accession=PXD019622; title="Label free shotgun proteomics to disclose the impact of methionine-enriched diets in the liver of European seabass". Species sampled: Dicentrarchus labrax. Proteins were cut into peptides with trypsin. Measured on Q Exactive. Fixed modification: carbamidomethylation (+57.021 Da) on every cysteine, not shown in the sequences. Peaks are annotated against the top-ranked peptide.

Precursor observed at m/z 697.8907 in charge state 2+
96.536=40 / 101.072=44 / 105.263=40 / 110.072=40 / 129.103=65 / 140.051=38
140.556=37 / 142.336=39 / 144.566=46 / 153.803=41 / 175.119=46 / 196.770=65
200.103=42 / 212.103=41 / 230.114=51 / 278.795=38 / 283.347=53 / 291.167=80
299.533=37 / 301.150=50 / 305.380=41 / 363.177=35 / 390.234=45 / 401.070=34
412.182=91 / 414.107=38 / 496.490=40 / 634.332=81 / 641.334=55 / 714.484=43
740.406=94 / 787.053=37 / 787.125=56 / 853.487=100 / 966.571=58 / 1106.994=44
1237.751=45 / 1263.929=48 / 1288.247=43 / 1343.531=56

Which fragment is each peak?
{"291.17": "y3 +GSK", "390.23": "y4 +V", "641.33": "y6 +NH", "740.41": "y7 +V", "853.49": "y8 +I", "966.57": "y9 +L", "230.11": "b2 +QT", "301.15": "b3 +A", "129.10": "y1-H2O", "212.10": "b2-H2O", "412.18": "b4-NH3", "101.07": "a1", "110.07": "H immonium"}

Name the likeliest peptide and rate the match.
QTAQLIVNHVGSK [99%]